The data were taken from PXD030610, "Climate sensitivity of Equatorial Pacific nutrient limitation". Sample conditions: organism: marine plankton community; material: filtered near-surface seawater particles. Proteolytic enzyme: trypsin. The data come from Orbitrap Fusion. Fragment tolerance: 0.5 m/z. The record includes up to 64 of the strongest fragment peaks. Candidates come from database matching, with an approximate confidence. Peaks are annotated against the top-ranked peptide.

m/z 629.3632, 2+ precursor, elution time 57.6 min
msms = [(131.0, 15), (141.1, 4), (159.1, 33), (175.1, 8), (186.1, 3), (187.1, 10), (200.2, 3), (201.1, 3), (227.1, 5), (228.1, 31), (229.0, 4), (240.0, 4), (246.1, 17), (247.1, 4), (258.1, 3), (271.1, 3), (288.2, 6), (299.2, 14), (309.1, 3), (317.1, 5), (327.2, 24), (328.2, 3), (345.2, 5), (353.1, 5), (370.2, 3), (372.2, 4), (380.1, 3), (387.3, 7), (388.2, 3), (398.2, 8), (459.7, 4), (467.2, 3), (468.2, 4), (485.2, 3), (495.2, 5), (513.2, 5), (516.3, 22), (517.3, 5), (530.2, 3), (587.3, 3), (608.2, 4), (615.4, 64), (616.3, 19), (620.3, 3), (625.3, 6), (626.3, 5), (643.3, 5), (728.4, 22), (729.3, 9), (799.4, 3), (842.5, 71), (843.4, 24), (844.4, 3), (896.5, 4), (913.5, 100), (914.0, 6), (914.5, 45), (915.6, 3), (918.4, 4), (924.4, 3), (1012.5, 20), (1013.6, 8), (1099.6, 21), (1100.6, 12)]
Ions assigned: 175.1 (y1 +R), 288.2 (y2 +L), 387.3 (y3 +V), 516.3 (y4 +E), 615.4 (y5 +V), 728.4 (y6 +I), 842.5 (y7 +N), 913.5 (y8 +A), 1012.5 (y9 +V), 1099.6 (y10 +S), 159.1 (b2 +SA), 246.1 (b3 +S), 345.2 (b4 +V), 530.2 (b6 +AN), 643.3 (b7 +I), 271.1 (y2-NH3), 370.2 (y3-NH3), 896.5 (y8-NH3), 141.1 (b2-H2O), 228.1 (b3-H2O), 327.2 (b4-H2O), 398.2 (b5-H2O), 513.2 (b6-NH3), 625.3 (b7-H2O), 131.0 (a2), 317.1 (a4), 517.3 (y4 isotope), 616.3 (y5 isotope), 729.3 (y6 isotope), 843.4 (y7 isotope), 1013.6 (y9 isotope), 1100.6 (y10 isotope)
Matches: {"SASVANIVEVLR": 0.99}
Chemical formula: C54H96N16O18
Theoretical neutral mass: 1256.7089 Da
Precursor mass error: +2.4 ppm
Intensity explained: 77%
Bond coverage: 10 of 11
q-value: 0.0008
Stretches of unproven order: S1-A2